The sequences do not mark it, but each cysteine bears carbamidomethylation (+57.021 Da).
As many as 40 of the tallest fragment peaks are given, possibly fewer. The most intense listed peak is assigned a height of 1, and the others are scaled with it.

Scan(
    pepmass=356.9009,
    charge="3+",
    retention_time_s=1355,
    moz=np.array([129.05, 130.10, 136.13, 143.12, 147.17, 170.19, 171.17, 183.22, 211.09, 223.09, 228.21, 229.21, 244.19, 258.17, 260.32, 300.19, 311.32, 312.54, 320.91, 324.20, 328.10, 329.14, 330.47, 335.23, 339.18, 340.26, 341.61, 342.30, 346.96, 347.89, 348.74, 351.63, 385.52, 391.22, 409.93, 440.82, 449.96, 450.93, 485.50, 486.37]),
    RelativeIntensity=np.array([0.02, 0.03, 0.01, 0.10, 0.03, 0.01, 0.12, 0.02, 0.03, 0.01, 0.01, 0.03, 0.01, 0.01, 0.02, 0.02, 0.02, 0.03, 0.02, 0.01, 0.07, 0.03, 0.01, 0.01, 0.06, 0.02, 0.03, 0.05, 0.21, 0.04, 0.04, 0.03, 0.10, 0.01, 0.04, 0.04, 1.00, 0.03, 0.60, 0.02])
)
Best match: VAELVILRR (firm, 99%)
Modifications: none
Precursor error: -0.6 ppm
Matched intensity: 63%
From protein: Uncharacterized protein (Tb05.45E22.420, Q57Z37)
Observed mass: 1067.681 Da
Residues whose order the peaks leave open: L4-R9
Labelled peaks: 143.12 [a2], 171.17 [b2], 385.52 [y6^2+], 449.96 [y7^2+], 485.50 [y8^2+]

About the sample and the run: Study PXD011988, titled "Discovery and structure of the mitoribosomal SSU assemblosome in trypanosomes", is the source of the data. The sample was sourced from Trypanosoma brucei brucei TREU927. The sample: strain: TREU927; material: affinity-purified mitoribosomal small subunit assembly intermediate. The protein sample was treated with trypsin for digestion. The instrument in this experiment was LTQ Orbitrap Elite. The fragment scans are low resolution (about ±0.5 m/z).